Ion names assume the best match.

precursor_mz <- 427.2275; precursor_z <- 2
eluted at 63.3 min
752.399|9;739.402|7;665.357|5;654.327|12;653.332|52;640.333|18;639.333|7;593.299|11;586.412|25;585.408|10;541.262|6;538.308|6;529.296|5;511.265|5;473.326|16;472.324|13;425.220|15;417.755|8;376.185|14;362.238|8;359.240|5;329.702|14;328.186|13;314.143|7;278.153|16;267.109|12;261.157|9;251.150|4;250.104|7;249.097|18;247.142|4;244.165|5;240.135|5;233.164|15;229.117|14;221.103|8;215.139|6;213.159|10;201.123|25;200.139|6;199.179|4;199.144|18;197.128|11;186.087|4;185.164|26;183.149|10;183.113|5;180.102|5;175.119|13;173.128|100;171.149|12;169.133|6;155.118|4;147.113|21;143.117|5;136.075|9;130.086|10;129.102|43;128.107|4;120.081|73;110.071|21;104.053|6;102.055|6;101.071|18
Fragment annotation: 104.053 (M immonium), 120.081 (F immonium), 129.102 (y1-H2O), 130.086 (y1-NH3), 147.113 (y1), 173.128 (a2), 183.113 (b2-H2O), 201.123 (b2), 278.153 (y2), 328.186 (internal VDI), 376.185 (internal DIF), 425.220 (y3), 538.308 (y4), 653.332 (y5), 752.399 (y6)
Assignment: TVDIFMK (0.99)
Molecular formula: C39H64N8O11S
Mass error: -1.3 ppm
Matched intensity: 46%
Backbone bonds with an ion: 6 of 6
Observed mass: 852.440 Da

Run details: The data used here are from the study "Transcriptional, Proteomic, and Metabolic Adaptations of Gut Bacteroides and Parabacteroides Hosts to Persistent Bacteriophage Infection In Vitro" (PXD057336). The enzyme used for digestion was trypsin. Spectra were recorded on Orbitrap Exploris 480 using HCD fragmentation.